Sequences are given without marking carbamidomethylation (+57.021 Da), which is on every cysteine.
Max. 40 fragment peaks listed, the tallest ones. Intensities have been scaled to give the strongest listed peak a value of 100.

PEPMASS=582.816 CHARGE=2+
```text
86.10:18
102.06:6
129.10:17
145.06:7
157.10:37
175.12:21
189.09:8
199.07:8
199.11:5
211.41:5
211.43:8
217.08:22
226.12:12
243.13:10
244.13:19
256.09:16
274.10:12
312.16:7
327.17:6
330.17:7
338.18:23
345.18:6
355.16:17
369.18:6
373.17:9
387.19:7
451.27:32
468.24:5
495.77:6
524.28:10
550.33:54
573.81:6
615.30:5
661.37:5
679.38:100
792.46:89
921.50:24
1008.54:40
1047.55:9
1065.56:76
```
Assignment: VGSELEVLYR, probability 99%
Mods: none
Molecular formula: C52H85N13O17
Theoretical neutral mass: 1163.6186 Da
Matched intensity: 96%
Cleavages seen: 9 of 9
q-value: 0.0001
Protein: Putative biopolymer transport protein ExbB-like 2 (slr0677, P72941)
Organism: Synechocystis sp.
Marked peaks:
```text
86.10:18 Imm-L/I
102.06:6 Imm-E
129.10:17 a2
145.06:7 internal GS
157.10:37 b2
175.12:21 y1
189.09:8 internal SE-28
199.07:8 internal SE-18
199.11:5 ?
211.41:5 ?
211.43:8 ?
217.08:22 internal SE
226.12:12 b3-18
243.13:10 internal EL
244.13:19 b3
256.09:16 internal GSE-18
274.10:12 internal GSE
312.16:7 internal SEL-18
327.17:6 ?
330.17:7 internal SEL
338.18:23 y2
345.18:6 a4
355.16:17 b4-18
369.18:6 ?
373.17:9 b4
387.19:7 internal GSEL
451.27:32 y3
468.24:5 b5-18
495.77:6 y8-18(2+)
524.28:10 y9-18(2+)
550.33:54 y4
573.81:6 parent-18(2+)
615.30:5 b6
661.37:5 y5-18
679.38:100 y5
792.46:89 y6
921.50:24 y7
1008.54:40 y8
1047.55:9 y9-18
1065.56:76 y9
```

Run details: Sample origin: Synechocystis sp. PCC 6803 substr. GT-I. The sample: strain: PCC 6803 substrain GT-I; material: cells; medium: BG-11; setting: turbidostat photobioreactor, artificial day-night light regime, 7% CO2. Proteolysis: trypsin. Fragment spectra were generated by HCD and measured on Q Exactive HF.